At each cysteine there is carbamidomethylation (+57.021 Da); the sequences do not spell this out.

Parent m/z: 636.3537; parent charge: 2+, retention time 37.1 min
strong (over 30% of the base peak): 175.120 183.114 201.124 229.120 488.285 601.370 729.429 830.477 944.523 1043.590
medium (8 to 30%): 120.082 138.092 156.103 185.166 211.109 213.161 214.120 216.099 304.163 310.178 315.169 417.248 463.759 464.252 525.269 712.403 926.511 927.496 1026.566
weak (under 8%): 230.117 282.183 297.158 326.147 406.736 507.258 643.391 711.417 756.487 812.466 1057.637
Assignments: 175.120 [y1+ +R] | 304.163 [y2+ +E] | 417.248 [y3+ +L] | 488.285 [y4+ +A] | 601.370 [y5+ +L] | 729.429 [y6+ +Q] | 830.477 [y7+ +T] | 944.523 [y8+ +N] | 1043.590 [y9+ +V] | 229.120 [b2+ +EV] | 711.417 [y6-H2O+] | 712.403 [y6-NH3+] | 812.466 [y7-H2O+] | 406.736 [y7-H2O++] | 926.511 [y8-H2O+] | 927.496 [y8-NH3+] | 463.759 [y8-H2O++] | 464.252 [y8-NH3++] | 1026.566 [y9-NH3+] | 211.109 [b2-H2O+] | 310.178 [b3-H2O+] | 525.269 [b5-H2O+] | 201.124 [a2+] | 214.120 [internal VN] | 216.099 [internal NT] | 230.117 [internal TQ] | 297.158 [internal VNT-H2O] | 315.169 [internal VNT]
Peptide call: EVVNTQLALER
Reliability: confident, 99%
PTMs: none
Calculated monoisotopic mass: 1270.6881 Da
Precursor mass error: +3.7 ppm
Matched intensity: 86%
Cleavages seen: 9 of 10
Protein match: Centrosomal protein of 76 kDa (CEP76, Q8TAP6)
Protein positions: 263-273
Protein's organism: Homo sapiens
Precursor neutral mass: 1270.693 Da

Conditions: Sample organism: Homo sapiens. How were the ions fragmented? By HCD.